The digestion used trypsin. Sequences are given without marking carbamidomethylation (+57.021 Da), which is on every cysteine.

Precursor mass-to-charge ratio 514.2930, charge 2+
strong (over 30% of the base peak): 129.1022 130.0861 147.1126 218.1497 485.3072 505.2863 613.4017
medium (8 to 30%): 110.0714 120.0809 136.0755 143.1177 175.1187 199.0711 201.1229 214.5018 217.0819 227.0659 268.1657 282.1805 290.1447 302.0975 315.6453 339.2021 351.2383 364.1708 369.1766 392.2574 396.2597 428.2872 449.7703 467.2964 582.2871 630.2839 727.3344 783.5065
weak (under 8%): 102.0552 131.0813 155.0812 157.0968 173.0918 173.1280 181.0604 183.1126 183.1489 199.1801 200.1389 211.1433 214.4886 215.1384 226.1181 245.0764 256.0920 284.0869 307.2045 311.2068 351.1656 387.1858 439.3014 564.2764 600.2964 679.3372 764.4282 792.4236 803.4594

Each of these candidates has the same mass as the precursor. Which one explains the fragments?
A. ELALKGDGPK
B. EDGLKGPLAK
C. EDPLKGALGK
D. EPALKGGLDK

Answer: B

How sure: confident
Identified fragments: a(1) (102.0552), y(1)-18 (129.1022), y(1)-17 (130.0861), y(1) (147.1126), int. GP (155.0812), int. PL-28 (183.1489), y(2)-18 (200.1389), y(2)-17 (201.1229), int. PL (211.1433), a(2) (217.0819), y(2) (218.1497), b(2)-18 (227.0659), b(2) (245.0764), int. GPL (268.1657), int. PLA (282.1805), b(3)-18 (284.0869), b(3) (302.0975), y(6)^2+ (307.2045), int. GPLA (339.2021), y(8)^2+ (392.2574), int. LKGP (396.2597), y(4) (428.2872), y(9)^2+ (449.7703), y(5) (485.3072), p-18^2+ (505.2863), b(6)-18 (582.2871), b(6) (600.2964), y(6) (613.4017), b(7)-18 (679.3372), y(8) (783.5065), b(8)-18 (792.4236)